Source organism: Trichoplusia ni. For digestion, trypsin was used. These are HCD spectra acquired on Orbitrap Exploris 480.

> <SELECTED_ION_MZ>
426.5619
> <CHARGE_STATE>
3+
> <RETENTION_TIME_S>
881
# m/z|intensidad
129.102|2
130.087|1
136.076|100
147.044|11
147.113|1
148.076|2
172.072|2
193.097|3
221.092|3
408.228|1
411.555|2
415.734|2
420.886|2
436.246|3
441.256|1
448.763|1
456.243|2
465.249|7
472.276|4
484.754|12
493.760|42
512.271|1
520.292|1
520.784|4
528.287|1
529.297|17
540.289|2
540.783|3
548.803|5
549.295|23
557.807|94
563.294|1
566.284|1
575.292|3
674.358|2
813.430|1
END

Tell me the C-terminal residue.
Lysine (K)

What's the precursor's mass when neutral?
By the relation M = (m/z − 1.00728) × 3, M is 1276.664 Da.

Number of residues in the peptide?
The peptide is 10 residues long.

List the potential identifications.
1) YGNLRQQRDK, 0.99

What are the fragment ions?
129.102,y1-H2O
130.087,y1-NH3
136.076,Y immonium
147.113,y1
172.072,int. GN
193.097,a2
221.092,b2
415.734,y6(2+)
420.886,precursor-NH3(3+)
441.256,int. GNLR
472.276,y7(2+)
520.292,y8-H2O(2+)
520.784,y8-NH3(2+)
528.287,y4-H2O
529.297,y8(2+)
548.803,y9-H2O(2+)
549.295,y9-NH3(2+)
557.807,y9(2+)
566.284,b9(2+)
674.358,y5
813.430,y6-NH3

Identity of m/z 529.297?
The ion observed at m/z 529.297 is y8(2+). It represents the last 8 residues (NLRQQRDK), charge 2+.

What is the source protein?
Protein transport protein sec16 (LOC113494061, A0A7E5VI51), residues 1046 to 1055.

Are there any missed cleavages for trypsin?
Cleavage was missed after R5 and R8, for a total of 2.